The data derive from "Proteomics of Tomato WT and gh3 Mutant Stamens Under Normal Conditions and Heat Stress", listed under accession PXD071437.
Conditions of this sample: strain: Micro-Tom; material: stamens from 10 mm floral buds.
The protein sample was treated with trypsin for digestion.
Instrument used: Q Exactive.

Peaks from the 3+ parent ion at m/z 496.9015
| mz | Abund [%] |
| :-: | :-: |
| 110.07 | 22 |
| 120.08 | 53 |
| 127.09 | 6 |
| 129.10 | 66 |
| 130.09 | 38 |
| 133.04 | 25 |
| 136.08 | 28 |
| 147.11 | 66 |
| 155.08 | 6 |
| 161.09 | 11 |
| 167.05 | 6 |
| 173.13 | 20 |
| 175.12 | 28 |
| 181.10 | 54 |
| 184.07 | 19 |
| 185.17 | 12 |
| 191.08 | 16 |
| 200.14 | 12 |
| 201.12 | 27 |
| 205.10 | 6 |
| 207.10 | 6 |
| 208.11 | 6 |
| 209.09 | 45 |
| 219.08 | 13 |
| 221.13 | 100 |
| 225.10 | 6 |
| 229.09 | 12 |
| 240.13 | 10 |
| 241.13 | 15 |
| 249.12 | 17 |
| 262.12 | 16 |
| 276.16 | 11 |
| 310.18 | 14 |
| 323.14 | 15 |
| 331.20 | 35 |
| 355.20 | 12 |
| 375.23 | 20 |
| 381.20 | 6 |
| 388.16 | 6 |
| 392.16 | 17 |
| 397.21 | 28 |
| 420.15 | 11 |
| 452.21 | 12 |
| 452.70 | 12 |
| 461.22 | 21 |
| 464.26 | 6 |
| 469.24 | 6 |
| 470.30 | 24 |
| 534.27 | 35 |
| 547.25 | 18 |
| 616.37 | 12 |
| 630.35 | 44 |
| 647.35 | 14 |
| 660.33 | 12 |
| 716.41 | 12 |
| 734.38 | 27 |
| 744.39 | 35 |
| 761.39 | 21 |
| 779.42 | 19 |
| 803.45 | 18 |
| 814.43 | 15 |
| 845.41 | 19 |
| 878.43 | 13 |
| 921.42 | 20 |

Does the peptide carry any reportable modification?
Yes, carbamidomethylation on C6.

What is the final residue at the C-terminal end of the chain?
The residue is lysine (K).

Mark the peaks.
147.11 y1; 310.18 y2; 397.21 y3; 534.27 y4; 647.35 y5; 761.39 y6; 381.20 y6++; 921.42 y7; 461.22 y7++; 129.10 y1-H2O; 130.09 y1-NH3; 452.21 y7-H2O++; 452.70 y7-NH3++; 209.09 b2-H2O; 323.14 b3-H2O; 388.16 int NLC(cam); 110.07 immonium H; 133.04 immonium C(cam); 136.08 immonium Y

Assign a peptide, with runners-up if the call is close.
EPNNLC(cam)NLHSYK
Certainty: confident, 99%
Likely interfering peptide: FGGAIDDAAR, 2+, precursor 496.74. Ions: 175.12 y1; 205.10 b2; 262.12 b3; 547.25 y5; 660.33 y6; 845.41 y9